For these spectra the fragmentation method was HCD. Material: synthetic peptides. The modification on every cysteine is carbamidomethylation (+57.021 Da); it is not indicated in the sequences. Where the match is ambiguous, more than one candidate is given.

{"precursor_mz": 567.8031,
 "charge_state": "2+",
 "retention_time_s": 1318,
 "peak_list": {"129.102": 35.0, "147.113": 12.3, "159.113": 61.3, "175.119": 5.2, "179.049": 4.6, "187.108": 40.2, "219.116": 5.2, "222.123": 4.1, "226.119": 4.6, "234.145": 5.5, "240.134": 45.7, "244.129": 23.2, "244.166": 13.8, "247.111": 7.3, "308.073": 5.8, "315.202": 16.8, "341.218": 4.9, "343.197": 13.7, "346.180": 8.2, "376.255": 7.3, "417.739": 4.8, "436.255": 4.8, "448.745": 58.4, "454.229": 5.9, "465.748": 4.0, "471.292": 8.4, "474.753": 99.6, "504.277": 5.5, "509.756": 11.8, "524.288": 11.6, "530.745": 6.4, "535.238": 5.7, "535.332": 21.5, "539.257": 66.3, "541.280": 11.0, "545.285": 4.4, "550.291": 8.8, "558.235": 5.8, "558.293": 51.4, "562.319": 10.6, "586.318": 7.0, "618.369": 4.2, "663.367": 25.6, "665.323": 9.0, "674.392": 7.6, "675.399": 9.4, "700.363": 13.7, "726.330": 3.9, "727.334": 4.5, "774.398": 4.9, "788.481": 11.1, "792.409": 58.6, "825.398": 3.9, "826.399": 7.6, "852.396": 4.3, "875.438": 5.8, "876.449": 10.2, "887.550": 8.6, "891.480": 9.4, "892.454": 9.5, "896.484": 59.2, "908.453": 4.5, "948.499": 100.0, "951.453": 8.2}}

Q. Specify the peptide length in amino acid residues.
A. It has 11 residues.

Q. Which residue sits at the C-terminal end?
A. That is lysine (K).

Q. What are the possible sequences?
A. SVGVETGETKK
Confidence: almost certain

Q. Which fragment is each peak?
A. 129.102 -> y1-H2O, 147.113 -> y1, 159.113 -> a2, 187.108 -> b2, 226.119 -> b3-H2O, 244.129 -> b3, 315.202 -> a4, 343.197 -> b4, 376.255 -> y3, 454.229 -> b5-H2O, 465.748 -> y9-H2O²⁺, 474.753 -> y9²⁺, 524.288 -> y10²⁺, 562.319 -> y5, 663.367 -> y6, 774.398 -> y7-H2O, 792.409 -> y7, 891.480 -> y8, 948.499 -> y9

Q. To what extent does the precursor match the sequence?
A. The error is -1.0 ppm, given a calculated m/z of 567.8037.